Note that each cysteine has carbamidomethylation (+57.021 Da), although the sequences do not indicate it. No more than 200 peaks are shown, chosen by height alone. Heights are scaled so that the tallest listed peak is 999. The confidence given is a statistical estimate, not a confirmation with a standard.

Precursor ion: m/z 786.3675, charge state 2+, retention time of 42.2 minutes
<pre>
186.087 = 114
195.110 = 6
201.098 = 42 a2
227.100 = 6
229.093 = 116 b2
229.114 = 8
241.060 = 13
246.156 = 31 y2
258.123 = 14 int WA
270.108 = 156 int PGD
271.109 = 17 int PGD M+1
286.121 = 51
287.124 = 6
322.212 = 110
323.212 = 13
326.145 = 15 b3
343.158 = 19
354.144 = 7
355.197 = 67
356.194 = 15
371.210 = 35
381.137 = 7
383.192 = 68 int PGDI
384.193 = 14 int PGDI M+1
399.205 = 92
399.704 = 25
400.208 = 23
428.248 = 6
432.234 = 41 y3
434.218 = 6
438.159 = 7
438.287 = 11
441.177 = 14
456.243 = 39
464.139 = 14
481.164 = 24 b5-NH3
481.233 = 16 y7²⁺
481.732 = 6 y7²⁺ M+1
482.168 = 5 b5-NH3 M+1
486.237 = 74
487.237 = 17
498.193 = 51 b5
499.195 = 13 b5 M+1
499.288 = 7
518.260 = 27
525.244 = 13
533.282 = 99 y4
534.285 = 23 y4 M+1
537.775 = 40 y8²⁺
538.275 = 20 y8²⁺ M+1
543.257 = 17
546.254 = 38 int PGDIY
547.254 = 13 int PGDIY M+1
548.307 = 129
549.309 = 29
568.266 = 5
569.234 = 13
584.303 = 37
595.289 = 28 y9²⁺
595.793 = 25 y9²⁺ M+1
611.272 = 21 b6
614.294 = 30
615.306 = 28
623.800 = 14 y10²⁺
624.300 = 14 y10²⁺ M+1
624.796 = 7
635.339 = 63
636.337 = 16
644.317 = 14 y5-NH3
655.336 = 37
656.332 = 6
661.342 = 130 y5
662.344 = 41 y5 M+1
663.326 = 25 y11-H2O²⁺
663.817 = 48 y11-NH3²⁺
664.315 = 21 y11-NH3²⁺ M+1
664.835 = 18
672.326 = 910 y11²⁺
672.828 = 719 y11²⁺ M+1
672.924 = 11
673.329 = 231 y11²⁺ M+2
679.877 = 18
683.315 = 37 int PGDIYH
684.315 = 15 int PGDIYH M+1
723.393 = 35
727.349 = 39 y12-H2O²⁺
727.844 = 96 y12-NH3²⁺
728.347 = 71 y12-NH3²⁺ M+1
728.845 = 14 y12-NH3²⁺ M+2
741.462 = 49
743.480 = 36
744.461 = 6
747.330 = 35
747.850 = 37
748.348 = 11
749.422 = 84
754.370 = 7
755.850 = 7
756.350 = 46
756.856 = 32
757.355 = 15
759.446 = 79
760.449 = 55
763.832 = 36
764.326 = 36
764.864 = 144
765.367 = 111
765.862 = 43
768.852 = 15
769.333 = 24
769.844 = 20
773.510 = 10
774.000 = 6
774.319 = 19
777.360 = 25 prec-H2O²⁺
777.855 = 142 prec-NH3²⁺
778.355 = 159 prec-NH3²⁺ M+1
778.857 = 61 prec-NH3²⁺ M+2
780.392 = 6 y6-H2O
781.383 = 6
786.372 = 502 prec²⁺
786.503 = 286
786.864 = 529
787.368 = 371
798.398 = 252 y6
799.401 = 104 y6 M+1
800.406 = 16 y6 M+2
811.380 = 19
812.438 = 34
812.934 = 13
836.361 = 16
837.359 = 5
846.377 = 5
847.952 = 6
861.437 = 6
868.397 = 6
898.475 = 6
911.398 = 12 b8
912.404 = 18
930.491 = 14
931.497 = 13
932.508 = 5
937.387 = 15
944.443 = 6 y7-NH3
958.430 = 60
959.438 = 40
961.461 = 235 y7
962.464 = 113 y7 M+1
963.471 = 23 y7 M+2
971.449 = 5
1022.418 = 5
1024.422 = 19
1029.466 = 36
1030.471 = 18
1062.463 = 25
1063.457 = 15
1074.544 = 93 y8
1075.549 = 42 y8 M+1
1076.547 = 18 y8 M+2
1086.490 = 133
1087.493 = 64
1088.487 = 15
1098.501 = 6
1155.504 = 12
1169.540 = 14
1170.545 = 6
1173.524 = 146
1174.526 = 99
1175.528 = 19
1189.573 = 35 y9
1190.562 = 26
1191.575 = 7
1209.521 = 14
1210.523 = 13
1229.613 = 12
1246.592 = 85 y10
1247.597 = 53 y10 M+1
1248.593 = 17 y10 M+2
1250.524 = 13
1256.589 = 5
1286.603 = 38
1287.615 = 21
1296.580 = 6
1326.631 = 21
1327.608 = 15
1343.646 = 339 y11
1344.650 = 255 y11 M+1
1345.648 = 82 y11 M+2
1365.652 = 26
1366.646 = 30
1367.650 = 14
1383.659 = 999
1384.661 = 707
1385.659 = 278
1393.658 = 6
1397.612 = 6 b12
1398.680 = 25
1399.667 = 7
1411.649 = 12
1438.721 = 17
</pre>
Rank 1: (+43.01)-GQPGDIYHQTWAR
Reliability: near certain, 99%
Modified residues: carbamylation on the N-terminus; Molecular formula: C69H98N22O21; Calculated mass: 1570.7277 Da; Mass error: -4.6 ppm; Matched intensity: 47%; Organism: Homo sapiens; Observed mass: 1570.720 Da; Residues the ladder does not order: G1-Q2

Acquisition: Organism(s): Homo sapiens. Experimental condition: strain: BT-474; material: cultured breast cancer cells; extract: full proteome, hydrophilic strong anion exchange fractionation; fraction: 10. Enzyme: trypsin. Peptides were fragmented with HCD.